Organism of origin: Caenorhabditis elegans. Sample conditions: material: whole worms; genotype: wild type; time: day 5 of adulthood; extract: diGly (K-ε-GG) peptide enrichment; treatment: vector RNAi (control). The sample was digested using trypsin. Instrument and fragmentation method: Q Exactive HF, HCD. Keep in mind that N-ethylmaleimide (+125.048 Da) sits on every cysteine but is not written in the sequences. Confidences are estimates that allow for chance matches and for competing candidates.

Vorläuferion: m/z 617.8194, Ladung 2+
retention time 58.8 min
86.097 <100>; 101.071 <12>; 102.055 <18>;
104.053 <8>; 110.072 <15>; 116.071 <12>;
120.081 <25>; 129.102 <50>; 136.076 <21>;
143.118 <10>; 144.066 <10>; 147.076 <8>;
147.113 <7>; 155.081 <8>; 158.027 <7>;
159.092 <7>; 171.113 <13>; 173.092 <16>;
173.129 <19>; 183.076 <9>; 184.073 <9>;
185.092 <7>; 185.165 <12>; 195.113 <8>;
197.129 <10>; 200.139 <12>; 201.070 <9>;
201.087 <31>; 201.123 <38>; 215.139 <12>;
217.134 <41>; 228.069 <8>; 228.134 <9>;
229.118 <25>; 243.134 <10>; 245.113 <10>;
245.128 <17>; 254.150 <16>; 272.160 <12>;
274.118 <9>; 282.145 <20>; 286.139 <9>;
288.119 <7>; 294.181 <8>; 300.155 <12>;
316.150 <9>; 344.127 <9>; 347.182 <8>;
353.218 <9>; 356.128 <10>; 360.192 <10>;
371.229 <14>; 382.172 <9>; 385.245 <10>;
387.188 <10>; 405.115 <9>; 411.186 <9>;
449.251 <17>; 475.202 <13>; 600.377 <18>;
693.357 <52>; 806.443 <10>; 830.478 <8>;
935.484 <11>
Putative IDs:
1. EAVELPLTHPE, 99%
Modifications: none
Monoisotopic mass: 1233.6241 Da
Matched intensity: 37%
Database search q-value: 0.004
From protein: Probable 26S proteasome regulatory subunit 4 (rpt-2, O16368)
Organism: Caenorhabditis elegans
Residues the ladder does not order: E1-A2, P6-T8, P10-E11
Marked peaks: 86.097 is immonium L/I; 693.357 is y6; 201.087 is b2; 282.145 is b3-H2O; 102.055 is a1; 449.251 is int(PLTH); 173.092 is a2; 110.072 is immonium H; 272.160 is a3; 300.155 is b3; 935.484 is y8; 806.443 is y7; 245.113 is y2; 411.186 is b4-H2O; 183.076 is b2-H2O; 382.172 is y3; 347.182 is y6^2